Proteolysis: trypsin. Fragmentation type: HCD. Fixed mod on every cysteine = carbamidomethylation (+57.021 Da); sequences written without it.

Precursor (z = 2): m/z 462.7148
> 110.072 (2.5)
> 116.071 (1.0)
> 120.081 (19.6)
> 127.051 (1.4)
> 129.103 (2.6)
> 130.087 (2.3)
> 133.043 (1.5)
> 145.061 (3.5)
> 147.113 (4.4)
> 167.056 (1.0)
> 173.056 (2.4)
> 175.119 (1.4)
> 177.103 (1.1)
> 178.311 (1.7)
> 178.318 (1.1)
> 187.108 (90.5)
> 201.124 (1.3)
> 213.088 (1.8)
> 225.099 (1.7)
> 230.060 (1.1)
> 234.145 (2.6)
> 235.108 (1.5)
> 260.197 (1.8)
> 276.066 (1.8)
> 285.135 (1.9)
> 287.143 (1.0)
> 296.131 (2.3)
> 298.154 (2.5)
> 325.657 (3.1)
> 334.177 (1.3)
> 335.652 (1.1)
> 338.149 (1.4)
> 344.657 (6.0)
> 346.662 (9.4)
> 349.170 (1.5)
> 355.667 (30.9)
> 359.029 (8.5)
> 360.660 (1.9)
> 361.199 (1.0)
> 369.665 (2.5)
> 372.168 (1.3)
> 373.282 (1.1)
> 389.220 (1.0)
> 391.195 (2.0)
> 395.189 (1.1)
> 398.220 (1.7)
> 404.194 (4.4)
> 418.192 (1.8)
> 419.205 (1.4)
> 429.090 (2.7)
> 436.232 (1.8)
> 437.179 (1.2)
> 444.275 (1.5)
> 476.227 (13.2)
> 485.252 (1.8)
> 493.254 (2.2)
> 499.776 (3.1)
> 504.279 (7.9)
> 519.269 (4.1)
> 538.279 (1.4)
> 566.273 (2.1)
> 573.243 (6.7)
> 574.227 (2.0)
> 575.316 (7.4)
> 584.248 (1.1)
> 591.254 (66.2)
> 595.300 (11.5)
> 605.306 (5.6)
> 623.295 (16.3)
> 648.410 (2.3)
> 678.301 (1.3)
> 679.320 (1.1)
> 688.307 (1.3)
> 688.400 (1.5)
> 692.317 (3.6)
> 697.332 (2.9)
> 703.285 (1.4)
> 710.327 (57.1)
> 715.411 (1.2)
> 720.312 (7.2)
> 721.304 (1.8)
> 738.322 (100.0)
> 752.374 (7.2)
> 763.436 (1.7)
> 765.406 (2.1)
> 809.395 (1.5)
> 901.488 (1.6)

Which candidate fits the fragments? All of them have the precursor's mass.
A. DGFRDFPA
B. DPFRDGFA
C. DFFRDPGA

A = DGFRDFPA. How many b and y ions does each candidate match? 12 for A, 5 for B and 3 for C.

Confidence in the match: 0.99
Peaks accounted for: y2 (187.108) | y3 (334.177) | y5 (605.306) | y6 (752.374) | y7 (809.395) | b2 (173.056) | b4 (476.227) | b5 (591.254) | b5(2+) (296.131) | b6 (738.322) | b6(2+) (369.665) | b7(2+) (418.192) | b5-18 (573.243) | b5-17 (574.227) | b6-18 (720.312) | b6-18(2+) (360.660) | a2 (145.061) | a6 (710.327) | internal GFR (361.199) | internal FRD (419.205) | internal FRDF (566.273) | imm F (120.081)